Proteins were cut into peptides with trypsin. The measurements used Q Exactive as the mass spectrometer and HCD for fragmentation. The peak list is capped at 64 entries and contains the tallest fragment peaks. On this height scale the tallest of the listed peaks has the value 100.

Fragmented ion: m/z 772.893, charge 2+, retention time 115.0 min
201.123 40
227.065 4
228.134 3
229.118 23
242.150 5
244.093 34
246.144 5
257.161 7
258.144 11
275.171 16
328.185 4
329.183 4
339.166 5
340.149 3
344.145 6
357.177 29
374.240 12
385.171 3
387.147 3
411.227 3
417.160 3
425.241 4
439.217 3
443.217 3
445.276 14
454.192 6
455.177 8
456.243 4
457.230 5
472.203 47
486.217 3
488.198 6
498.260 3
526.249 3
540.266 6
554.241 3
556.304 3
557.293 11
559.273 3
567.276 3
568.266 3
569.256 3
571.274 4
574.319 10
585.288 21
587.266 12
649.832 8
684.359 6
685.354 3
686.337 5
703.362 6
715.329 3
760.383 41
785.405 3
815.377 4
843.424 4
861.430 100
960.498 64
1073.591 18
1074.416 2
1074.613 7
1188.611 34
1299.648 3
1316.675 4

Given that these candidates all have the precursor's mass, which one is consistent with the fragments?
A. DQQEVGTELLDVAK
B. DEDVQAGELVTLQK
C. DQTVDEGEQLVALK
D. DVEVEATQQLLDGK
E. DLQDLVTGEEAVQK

Answer: E
Ion types: b and y; matched: 1 for A, 1 for B, 1 for C, 2 for D and 17 for E.

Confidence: secure, 99%
Fragment assignments: 275.171: y(2); 374.240: y(3); 445.276: y(4); 574.319: y(5); 703.362: y(6); 760.383: y(7); 861.430: y(8); 960.498: y(9); 1073.591: y(10); 1188.611: y(11); 1316.675: y(12); 229.118: b(2); 357.177: b(3); 472.203: b(4); 585.288: b(5); 684.359: b(6); 785.405: b(7); 257.161: y(2)-H2O; 258.144: y(2)-NH3; 556.304: y(5)-H2O; 557.293: y(5)-NH3; 685.354: y(6)-H2O; 686.337: y(6)-NH3; 843.424: y(8)-H2O; 1299.648: y(12)-NH3; 649.832: y(12)-H2O++; 339.166: b(3)-H2O; 340.149: b(3)-NH3; 454.192: b(4)-H2O; 455.177: b(4)-NH3; 567.276: b(5)-H2O; 568.266: b(5)-NH3; 201.123: a(2); 329.183: a(3); 228.134: internal-VQ; 242.150: internal-LQ; 244.093: internal-QD; 328.185: internal-DLV; 417.160: internal-TGEE; 456.243: internal-QDLV